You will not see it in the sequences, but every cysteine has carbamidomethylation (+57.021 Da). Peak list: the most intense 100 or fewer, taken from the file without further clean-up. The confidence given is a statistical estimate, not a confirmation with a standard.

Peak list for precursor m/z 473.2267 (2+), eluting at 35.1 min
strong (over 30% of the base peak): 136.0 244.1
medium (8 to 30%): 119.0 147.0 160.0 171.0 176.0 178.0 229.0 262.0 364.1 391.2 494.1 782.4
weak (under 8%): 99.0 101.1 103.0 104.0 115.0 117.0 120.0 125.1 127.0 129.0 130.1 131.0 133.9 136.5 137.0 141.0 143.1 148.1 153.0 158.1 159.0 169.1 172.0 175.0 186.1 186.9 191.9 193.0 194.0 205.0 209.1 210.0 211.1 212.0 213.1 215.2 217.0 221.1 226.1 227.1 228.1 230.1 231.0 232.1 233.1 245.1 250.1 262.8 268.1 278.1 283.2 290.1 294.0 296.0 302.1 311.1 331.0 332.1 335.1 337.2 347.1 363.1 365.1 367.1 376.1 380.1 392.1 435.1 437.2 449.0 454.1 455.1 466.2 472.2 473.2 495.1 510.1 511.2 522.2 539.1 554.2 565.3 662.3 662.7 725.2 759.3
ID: YGGNYFPK
Estimated confidence: firm, 99%
Modifications: none | Formula: C46H60N10O12 | Calculated monoisotopic mass: 944.4392 Da | Neutral mass: 944.439 Da | Stretches of unproven order: N4-Y5
Peak labels:
- y(1)+, 147.0
- a(2)+, 193.0
- b(2)+, 221.1
- y(2)-H2O+, 226.1
- y(2)+, 244.1
- a(3)+, 250.1
- b(3)+, 278.1
- a(4)+, 364.1
- y(3)+, 391.2
- y(7)+, 782.4

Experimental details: The peptides result from digestion with trypsin. These are HCD spectra. Fragments were measured at unit resolution, so match them within 0.5 m/z.